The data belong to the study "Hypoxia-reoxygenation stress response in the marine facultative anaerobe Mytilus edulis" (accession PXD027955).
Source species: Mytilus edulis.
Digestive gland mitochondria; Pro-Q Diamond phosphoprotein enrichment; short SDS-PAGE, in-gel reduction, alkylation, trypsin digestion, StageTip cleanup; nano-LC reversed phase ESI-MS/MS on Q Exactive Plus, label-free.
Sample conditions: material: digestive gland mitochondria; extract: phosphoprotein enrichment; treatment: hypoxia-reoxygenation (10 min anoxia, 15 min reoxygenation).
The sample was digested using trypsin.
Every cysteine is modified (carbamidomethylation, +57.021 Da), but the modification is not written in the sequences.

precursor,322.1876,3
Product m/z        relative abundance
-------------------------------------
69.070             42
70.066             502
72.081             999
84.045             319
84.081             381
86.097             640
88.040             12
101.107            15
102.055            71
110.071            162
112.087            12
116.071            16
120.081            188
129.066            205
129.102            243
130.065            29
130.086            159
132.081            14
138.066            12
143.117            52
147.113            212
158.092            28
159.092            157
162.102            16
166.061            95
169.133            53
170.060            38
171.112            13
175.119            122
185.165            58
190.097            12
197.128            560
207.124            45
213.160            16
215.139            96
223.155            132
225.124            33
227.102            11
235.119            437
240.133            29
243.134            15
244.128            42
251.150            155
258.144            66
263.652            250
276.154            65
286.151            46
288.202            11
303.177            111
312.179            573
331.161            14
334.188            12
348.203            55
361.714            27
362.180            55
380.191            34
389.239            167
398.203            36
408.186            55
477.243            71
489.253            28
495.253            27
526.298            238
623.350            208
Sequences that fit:
1. EIVPHIEK (confidence 99%)
Theoretical neutral mass: 963.5389 Da
Mass error: +2.1 ppm
Matched intensity: 84%
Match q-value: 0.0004
Protein: DHRS4 (MEDL_55336, A0A8S3UPU8)
Species: Mytilus edulis
Order not shown by the fragments: E1-I2
Annotated peaks:
| m/z | ion |
|---|---|
| 70.066 | imm. P |
| 72.081 | imm. V |
| 84.045 | imm. E-H2O |
| 84.081 | imm. K-NH3 |
| 86.097 | imm. L/I |
| 101.107 | imm. K |
| 102.055 | a1 |
| 110.071 | imm. H |
| 129.102 | y1-H2O |
| 130.086 | y1-NH3 |
| 147.113 | y1 |
| 169.133 | int. VP-CO |
| 185.165 | int. IV-CO |
| 197.128 | int. VP |
| 207.124 | int. PH-CO |
| 213.160 | int. IV |
| 215.139 | a2 |
| 223.155 | int. HI-CO |
| 225.124 | b2-H2O |
| 235.119 | int. PH |
| 243.134 | b2 |
| 251.150 | int. HI |
| 258.144 | y2-H2O |
| 263.652 | y4++ |
| 276.154 | y2 |
| 303.177 | y5-H2O++ |
| 312.179 | y5++ |
| 334.188 | int. VPH |
| 348.203 | int. PHI |
| 361.714 | y6++ |
| 362.180 | int. HIE-H2O |
| 380.191 | int. HIE |
| 389.239 | y3 |
| 477.243 | int. PHIE |
| 526.298 | y4 |
| 623.350 | y5 |